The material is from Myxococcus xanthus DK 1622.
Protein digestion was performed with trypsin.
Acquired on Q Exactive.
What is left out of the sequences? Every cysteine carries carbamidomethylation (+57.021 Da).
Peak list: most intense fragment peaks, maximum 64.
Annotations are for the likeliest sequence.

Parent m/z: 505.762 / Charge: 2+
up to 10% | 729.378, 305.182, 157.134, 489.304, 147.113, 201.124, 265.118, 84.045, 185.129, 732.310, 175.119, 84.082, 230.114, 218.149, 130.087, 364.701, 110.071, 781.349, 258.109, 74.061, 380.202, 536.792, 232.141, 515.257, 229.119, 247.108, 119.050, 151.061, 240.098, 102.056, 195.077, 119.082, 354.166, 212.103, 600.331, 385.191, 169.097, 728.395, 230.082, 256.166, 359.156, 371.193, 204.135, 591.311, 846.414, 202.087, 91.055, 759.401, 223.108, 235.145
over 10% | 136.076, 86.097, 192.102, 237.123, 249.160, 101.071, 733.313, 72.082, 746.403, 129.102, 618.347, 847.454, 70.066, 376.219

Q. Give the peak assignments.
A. 136.076 = Imm-Y, 86.097 = Imm-L/I, 237.123 = a2, 101.071 = Imm-Q, 746.403 = y7, 129.102 = y1-H2O, 618.347 = y6, 847.454 = y8, 376.219 = y4, 729.378 = y7-NH3, 305.182 = y3, 157.134 = LA-CO internal, 489.304 = y5, 147.113 = y1, 201.124 = y2-NH3, 265.118 = b2, 84.045 = Imm-E-H2O, 185.129 = LA internal, 84.082 = Imm-K-NH3, 230.114 = TQ internal, 218.149 = y2, 130.087 = y1-NH3, 364.701 = y7-H2O++, 258.109 = QE internal, 74.061 = Imm-T, 247.108 = b2-H2O, 240.098 = QE-H2O internal, 102.056 = Imm-E, 212.103 = TQ-H2O internal, 600.331 = y6-H2O, 728.395 = y7-H2O, 359.156 = TQE internal, 371.193 = QEL internal

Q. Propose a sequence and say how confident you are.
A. YTQELASAK (99%)

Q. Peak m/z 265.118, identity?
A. m/z 265.118 is labelled b2, which refers to the first 2 residues (YT), charge 1+.

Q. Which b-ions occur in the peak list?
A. b2.